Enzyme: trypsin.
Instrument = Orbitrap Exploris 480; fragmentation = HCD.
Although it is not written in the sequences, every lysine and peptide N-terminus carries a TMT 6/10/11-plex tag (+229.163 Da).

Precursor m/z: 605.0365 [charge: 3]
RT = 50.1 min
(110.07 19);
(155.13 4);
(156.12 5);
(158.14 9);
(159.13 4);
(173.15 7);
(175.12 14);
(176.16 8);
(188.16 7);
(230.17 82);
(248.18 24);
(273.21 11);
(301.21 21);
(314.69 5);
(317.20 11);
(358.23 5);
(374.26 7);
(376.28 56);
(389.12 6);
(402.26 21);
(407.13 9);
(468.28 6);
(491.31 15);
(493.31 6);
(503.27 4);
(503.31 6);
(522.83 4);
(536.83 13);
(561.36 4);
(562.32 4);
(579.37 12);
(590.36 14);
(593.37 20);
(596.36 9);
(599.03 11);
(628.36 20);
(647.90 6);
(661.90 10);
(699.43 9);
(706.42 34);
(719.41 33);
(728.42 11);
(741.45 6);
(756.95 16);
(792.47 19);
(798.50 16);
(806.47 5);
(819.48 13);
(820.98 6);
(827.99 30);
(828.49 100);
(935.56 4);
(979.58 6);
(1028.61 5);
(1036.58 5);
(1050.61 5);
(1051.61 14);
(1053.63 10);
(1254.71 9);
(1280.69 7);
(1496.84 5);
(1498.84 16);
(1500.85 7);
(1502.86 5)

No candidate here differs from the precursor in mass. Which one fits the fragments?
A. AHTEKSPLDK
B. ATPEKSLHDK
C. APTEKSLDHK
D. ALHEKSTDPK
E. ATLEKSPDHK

Candidate B, ATPEKSLHDK. Matched b and y ions: 6 for A, 15 for B, 11 for C, 4 for D and 9 for E.

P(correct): 0.99
Fragment matches: y5 (828.49), tag ion (230.17), y1 (376.28), y8^2+ (706.42), b9^2+ (719.41), b1 (301.21), b2 (402.26), y3 (628.36), b7^2+ (593.37), imm. H (110.07), y9^2+ (756.95), y2 (491.31), b6^2+ (536.83), a1 (273.21), precursor-H2O^3+ (599.03), b8^2+ (661.90), a2 (374.26), y4 (741.45), b5^2+ (493.31), y3^2+ (314.69)